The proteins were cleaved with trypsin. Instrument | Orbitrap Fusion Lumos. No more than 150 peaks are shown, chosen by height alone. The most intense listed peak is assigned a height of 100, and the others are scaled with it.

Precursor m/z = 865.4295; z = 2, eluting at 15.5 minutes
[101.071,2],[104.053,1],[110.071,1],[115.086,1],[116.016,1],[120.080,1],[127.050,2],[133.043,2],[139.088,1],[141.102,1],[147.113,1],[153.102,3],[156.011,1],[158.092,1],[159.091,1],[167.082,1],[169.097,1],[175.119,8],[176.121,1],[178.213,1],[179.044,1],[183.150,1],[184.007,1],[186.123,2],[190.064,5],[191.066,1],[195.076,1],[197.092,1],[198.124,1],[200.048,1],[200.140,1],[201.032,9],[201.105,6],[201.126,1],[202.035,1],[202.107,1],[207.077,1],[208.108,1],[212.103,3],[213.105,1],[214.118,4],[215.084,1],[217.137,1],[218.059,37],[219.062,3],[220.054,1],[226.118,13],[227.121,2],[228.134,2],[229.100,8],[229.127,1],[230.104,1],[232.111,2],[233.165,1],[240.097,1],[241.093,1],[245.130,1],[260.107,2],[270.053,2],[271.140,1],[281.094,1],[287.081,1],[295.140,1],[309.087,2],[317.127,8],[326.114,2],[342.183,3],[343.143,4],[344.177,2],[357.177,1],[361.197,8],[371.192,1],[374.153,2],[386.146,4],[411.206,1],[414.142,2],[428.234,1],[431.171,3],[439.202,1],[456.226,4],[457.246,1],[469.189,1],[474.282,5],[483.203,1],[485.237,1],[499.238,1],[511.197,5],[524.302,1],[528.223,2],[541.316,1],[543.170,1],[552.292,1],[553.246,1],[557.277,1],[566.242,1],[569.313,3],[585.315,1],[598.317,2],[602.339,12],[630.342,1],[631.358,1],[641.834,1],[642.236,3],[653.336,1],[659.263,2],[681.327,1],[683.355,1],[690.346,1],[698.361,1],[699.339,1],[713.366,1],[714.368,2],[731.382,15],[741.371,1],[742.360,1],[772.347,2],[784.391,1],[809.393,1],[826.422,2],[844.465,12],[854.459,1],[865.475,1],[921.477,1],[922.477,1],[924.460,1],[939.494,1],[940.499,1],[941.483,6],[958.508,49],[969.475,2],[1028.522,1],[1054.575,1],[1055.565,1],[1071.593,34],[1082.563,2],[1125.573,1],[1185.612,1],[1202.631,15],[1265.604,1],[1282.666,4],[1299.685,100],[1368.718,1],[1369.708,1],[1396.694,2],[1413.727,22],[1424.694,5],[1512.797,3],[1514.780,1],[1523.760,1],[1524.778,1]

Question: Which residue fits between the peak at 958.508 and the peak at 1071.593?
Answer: Gap: 113.085 | Match: leucine or isoleucine (L/I) | Residue mass: 113.084

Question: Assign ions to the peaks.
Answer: 175.119 y1 +R, 361.197 y2 +W, 474.282 y3 +L, 602.339 y4 +Q, 731.382 y5 +E, 844.465 y6 +I, 958.508 y7 +N, 1071.593 y8 +I, 1202.631 y9 +M, 1299.685 y10 +P, 1413.727 y11 +N, 1512.797 y12 +V, 218.059 b2 +GC[Carbamidomethyl], 317.127 b3 +V, 431.171 b4 +N, 528.223 b5 +P, 659.263 b6 +M, 772.347 b7 +I, 158.092 y1-NH3, 585.315 y4-NH3, 713.366 y5-H2O, 940.499 y7-H2O, 941.483 y7-NH3, 1054.575 y8-NH3, 1185.612 y9-NH3, 1282.666 y10-NH3, 641.834 y10-NH3^2, 1396.694 y11-NH3, 698.361 y11-H2O^2, 200.048 b2-H2O, 414.142 b4-NH3, 511.197 b5-NH3, 642.236 b6-NH3, 190.064 a2, 186.123 VN-CO internal, 200.140 IN-CO internal, 201.105 PM-CO internal, 212.103 NP internal, 214.118 VN internal, 217.137 MI-CO internal, 228.134 IN internal, 229.100 PM internal, 232.111 C[Carbamidomethyl]V-CO internal, 245.130 MI internal, 260.107 C[Carbamidomethyl]V internal, 342.183 PMI internal, 343.143 NPM internal, 357.177 NIE internal, 371.192 IEQ internal, 456.226 NPMI internal, 485.237 NIEQ internal, 569.313 PMINI internal, 101.071 imm Q, 104.053 imm M, 133.043 imm C(cam), 159.091 imm W, 176.121 y1 13C, 191.066 a2 13C, 202.107 PM-CO internal 13C, 213.105 NP internal 13C, 219.062 b2 13C, 230.104 PM internal 13C

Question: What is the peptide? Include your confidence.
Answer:
1. GC[Carbamidomethyl]VNPMINIEQLWR | 99%

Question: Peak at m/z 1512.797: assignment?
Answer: Peak m/z 1512.797 -> y12: the last 12 residues (VNPMINIEQLWR), charge 1+.

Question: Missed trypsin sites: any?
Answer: None present.

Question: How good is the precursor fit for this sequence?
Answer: The theoretical m/z is 865.4293, which gives an error of +0.3 ppm.